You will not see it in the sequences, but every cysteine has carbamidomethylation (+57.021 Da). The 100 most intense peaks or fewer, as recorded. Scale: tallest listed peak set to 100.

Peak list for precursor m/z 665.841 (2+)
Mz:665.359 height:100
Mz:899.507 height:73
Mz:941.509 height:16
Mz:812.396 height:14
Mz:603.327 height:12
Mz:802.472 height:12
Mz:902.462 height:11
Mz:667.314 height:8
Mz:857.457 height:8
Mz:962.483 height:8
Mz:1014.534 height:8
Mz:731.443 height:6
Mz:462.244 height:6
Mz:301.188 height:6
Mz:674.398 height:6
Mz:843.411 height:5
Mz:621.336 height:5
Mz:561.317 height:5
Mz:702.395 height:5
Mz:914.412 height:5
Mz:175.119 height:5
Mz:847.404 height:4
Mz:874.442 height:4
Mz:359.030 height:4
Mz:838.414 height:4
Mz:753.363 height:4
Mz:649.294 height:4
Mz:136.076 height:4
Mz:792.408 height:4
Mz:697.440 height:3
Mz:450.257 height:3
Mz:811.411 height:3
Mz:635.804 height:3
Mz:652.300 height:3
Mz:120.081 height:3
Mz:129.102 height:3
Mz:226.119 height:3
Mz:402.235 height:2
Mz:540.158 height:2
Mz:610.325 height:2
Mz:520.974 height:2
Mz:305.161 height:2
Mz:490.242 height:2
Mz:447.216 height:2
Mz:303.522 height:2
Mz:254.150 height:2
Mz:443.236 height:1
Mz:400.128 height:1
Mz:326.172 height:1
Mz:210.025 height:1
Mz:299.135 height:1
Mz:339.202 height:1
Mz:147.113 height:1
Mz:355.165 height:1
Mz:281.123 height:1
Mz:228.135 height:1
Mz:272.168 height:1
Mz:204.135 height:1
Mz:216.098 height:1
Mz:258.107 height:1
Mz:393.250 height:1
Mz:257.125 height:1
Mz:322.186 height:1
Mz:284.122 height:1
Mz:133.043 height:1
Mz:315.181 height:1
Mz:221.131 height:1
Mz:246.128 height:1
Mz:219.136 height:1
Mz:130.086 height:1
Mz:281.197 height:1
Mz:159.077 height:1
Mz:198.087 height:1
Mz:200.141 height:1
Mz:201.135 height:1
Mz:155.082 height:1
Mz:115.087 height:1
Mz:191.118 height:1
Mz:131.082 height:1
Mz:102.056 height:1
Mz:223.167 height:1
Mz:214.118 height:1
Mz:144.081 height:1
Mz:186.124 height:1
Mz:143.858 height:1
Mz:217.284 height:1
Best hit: GASTDPQLVWTR (confident)
Molecular formula: C58H91N17O19
Calculated monoisotopic mass: 1329.6677 Da
Share of listed intensity explained: 26%
Backbone bonds with an ion: 7 of 11
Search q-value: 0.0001
Source protein: PH domain-containing protein (CHLRE_16g653700v5, A0A2K3CT15)
Location: 1081-1092
Species: Chlamydomonas reinhardtii
Neutral mass: 1329.667 Da
Residues the ladder does not order: G1-S3, P6-Q7, W10-T11
Fragment assignments: 899.507: y7, 1014.534: y8, 462.244: y3, 674.398: y5, 561.317: y4, 175.119: y1, 450.257: y7++, 299.135: b4-H2O, 339.202: internal PQL, 216.098: b3, 198.087: b3-H2O

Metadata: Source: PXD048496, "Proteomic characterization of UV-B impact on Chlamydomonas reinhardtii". The sample is from Chlamydomonas reinhardtii. Recorded for this sample: material: cells, membrane-enriched pellet; treatment: control (UV-B blocked); time: 16 h; medium: High Salt Medium. Proteins were subjected to digestion with trypsin. MS instrument: Q Exactive HF.